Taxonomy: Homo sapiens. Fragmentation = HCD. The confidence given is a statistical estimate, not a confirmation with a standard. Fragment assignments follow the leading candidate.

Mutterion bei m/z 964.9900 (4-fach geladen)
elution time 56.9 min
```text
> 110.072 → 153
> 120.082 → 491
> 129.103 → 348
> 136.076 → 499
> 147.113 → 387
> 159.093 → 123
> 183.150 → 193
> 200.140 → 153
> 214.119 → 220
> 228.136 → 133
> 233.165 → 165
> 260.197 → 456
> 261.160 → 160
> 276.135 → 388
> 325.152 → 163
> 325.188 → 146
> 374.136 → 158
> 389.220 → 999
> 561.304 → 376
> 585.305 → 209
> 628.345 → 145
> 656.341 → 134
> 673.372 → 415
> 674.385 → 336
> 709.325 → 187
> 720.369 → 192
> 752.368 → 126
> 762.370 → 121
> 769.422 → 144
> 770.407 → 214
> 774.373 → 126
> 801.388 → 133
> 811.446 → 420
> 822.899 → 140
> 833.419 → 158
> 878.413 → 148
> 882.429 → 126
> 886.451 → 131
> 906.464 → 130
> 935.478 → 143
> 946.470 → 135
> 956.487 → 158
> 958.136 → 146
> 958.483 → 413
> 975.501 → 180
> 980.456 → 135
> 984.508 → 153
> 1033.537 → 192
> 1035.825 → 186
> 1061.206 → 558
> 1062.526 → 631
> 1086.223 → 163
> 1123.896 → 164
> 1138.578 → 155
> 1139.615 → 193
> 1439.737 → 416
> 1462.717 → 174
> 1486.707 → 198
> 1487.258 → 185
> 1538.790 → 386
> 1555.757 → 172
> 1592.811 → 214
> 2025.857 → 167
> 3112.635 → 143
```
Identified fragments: y1 = 147.113, y2 = 260.197, y4 = 561.304, y5 = 674.385, y6 = 811.446, y10 = 1139.615, y13 = 1439.737, y13++ = 720.369, y14 = 1538.790, y26++ = 1487.258, b2 = 276.135, b7 = 770.407, y1-H2O = 129.103, PIN internal = 325.188, imm H = 110.072, imm F = 120.082, imm W = 159.093
Call: FQVNAPINC[Carbamidomethyl]VC[Carbamidomethyl]LHPNQAELIVGDQSGAIHIWDLK
Match confidence: 85%
Mods: carbamidomethylation on C9 and carbamidomethylation on C11
Formula: C171H266N48O50S2
Error: +3.1 ppm
Matched intensity: 34%
Source protein: Target of rapamycin complex subunit LST8 (MLST8, Q9BVC4)
Location: 125-158
Observed mass: 3855.931 Da
Residues whose order the peaks leave open: F1-Q2, V3-I7, C9-I20, G22-Q24, S25-I28, W31-D32